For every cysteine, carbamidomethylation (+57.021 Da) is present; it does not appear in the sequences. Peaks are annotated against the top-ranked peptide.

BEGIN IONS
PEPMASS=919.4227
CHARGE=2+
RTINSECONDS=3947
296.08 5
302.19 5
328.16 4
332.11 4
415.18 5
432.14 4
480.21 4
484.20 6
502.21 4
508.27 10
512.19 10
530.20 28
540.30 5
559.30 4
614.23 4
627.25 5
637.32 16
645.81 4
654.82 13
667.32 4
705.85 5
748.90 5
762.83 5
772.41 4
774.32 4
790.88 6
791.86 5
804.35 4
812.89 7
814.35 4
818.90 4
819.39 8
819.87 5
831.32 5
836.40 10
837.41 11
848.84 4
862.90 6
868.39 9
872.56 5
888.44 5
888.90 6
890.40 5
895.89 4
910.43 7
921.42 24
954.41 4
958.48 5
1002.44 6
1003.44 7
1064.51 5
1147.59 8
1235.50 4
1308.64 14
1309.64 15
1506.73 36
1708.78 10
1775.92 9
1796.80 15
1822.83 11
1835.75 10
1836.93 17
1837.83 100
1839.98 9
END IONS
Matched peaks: 502.21 (a5); 508.27 (y4); 512.19 (b5-H2O); 530.20 (b5); 627.25 (b6); 637.32 (y5); 645.81 (y11-H2O++); 654.82 (y11++); 772.41 (y7-CH4SO); 774.32 (b7); 819.39 (y7-NH3); 836.40 (y7); 910.43 (prec-H2O++); 1002.44 (b9); 1003.44 (b9 isotope); 1064.51 (y9); 1147.59 (y10-CH4SO); 1308.64 (y11); 1309.64 (y11 isotope); 1506.73 (y13); 1837.83 (prec)
Candidate peptides:
1) TDDPTPFDIQAEM[Oxidation]TLK - strong, 90%
Mods: oxidation on M13; Explained intensity: 53%; Bonds covered: 7 of 15; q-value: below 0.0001; Taxon: Bos taurus; Precursor neutral mass: 1836.831 Da; Stretches of unproven order: T1-D3, P4-T5, D8-I9, Q10-A11, M13-K16

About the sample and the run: The specimen is from Bos taurus. Sample details: strain: Holstein (donor dams); material: pooled embryos; setting: developed in vivo; time: blastocyst. Proteolysis: trypsin. The measurements were made on timsTOF Pro.